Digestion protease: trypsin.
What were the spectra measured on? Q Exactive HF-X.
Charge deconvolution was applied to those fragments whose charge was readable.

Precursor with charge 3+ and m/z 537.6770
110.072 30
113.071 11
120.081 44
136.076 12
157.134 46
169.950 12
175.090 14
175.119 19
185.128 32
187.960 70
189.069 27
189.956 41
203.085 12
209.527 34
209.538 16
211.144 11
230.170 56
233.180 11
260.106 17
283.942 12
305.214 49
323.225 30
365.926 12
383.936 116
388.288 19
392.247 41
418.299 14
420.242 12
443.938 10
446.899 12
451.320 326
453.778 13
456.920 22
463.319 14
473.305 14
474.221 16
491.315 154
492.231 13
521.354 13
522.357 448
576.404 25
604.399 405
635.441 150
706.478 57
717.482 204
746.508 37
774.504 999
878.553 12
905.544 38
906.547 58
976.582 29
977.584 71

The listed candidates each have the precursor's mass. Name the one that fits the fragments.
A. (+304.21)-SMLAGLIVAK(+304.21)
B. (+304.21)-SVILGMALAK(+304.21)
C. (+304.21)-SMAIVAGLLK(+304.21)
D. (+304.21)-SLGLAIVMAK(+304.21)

B ((+304.21)-SVILGMALAK(+304.21)). Matched b and y fragment ions: 3 for A, 11 for B, 2 for C and 3 for D.

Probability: 0.99
Peak identities: 157.134 is internal-AL-CO, 175.090 is internal-MA-CO, 185.128 is internal-AL, 189.069 is internal-GM, 203.085 is internal-MA, 260.106 is internal-GMA, 305.214 is whole tag, 392.247 is b(1), 451.320 is y(1), 463.319 is a(2), 473.305 is b(2)-H2O, 491.315 is b(2), 522.357 is y(2), 576.404 is a(3), 604.399 is b(3), 635.441 is y(3), 706.478 is y(4), 717.482 is b(4), 746.508 is a(5), 774.504 is b(5), 905.544 is b(6), 976.582 is b(7)